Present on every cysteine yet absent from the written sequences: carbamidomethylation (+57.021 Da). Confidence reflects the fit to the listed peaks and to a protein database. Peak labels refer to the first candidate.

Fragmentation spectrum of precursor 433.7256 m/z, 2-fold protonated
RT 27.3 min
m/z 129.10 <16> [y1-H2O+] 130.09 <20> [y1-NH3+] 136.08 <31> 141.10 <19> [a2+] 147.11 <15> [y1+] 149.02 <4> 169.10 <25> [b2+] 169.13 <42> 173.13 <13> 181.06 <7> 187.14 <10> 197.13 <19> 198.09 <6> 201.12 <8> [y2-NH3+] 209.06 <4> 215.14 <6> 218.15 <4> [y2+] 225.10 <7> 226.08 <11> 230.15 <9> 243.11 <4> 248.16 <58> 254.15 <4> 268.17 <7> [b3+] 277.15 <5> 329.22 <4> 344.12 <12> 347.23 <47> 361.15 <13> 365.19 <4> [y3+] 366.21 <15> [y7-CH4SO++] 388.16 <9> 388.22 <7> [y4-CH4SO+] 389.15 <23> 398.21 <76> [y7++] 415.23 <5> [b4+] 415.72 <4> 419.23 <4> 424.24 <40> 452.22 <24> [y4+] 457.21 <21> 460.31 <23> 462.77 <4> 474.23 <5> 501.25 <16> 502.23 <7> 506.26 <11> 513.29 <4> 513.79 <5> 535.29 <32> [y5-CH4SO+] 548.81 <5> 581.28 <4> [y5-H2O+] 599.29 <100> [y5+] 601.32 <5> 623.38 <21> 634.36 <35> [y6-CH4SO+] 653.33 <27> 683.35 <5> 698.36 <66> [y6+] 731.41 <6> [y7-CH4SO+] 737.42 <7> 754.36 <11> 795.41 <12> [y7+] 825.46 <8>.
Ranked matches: {"APVFSM(ox)AK": 0.99}
Calculated mass: 865.4368 Da | Share of listed intensity explained: 46% | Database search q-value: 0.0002 | Protein: Carbamoyl phosphate synthase large chain (carB, A0A916KMT1) | Protein's organism: Dehalococcoides mccartyi | Order not shown by the fragments: none
Likely interfering peptide: QNYLVTK [z=2] - b2+ 243.11, y2+ 248.16, y3+ 347.23, y4+ 460.31, y5+ 623.38, y6+ 737.42

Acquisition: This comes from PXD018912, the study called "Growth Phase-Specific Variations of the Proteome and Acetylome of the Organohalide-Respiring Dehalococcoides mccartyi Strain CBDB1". Derived from Dehalococcoides mccartyi CBDB1. Recorded for this sample: strain: CBDB1; material: cells; medium: carbonate-buffered synthetic medium with acetate, hydrogen and 1,2,3-trichlorobenzene. Digestion protease: trypsin.